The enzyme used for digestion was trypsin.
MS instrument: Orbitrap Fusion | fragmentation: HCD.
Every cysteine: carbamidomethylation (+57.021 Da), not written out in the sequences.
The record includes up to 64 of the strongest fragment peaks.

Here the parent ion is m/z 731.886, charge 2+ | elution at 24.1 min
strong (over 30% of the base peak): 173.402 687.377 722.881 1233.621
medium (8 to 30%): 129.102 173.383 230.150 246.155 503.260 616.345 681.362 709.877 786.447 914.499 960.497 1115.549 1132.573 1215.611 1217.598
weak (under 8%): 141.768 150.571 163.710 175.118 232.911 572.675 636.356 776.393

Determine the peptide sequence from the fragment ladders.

Converting the precursor at m/z 731.886 (2+) to neutral mass gives 1461.757 Da.

In the y series, reading runs from the C-terminus and begins at water plus a proton (19.018):
y1 175.118: +156.100 = R
y2 246.155: +71.037 = A
y4 503.260: +257.105 = a gap consistent with A + W, or E + Q
y5 616.345: +113.085 = L/I
y6 687.377: +71.032 = A
y7 786.447: +99.070 = V
y8 914.499: +128.052 = Q
y? 1132.573: +218.074 = a gap consistent with A + M(+15.99), or M + S
y? 1233.621: +101.048 = T
Delta mass, final y ion to intact peptide (MH+): 229.14 = a gap consistent with K + T

Stepping through the b ions from the N-terminus, beginning from a proton (1.007):
b2 230.150: +229.143 = a gap consistent with K + T
b? 776.393: +546.243 = an unresolved gap

These singly charged ions give only part of the sequence: <229.143>T<218.074>QVAL<257.105>AR. L = Leu or Ile.

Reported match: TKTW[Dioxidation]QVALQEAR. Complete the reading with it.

TK accounts for the 229.143 gap (calc. 229.143).
W[Dioxidation] accounts for the 218.074 gap (calc. 218.069).
QE accounts for the 257.105 gap (calc. 257.101).
The peptide's calculated mass is 1461.758 Da.

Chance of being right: 90%
Peak labels: y10+ = 1233.621; parent-H2O++ = 722.881; y6+ = 687.377; b2+ = 230.150; y9+ = 1132.573; y7+ = 786.447; y5+ = 616.345; y2+ = 246.155; y9-NH3+ = 1115.549; y10-H2O+ = 1215.611; y11++ = 681.362; y4+ = 503.260; y8+ = 914.499; b6+ = 776.393; y1+ = 175.118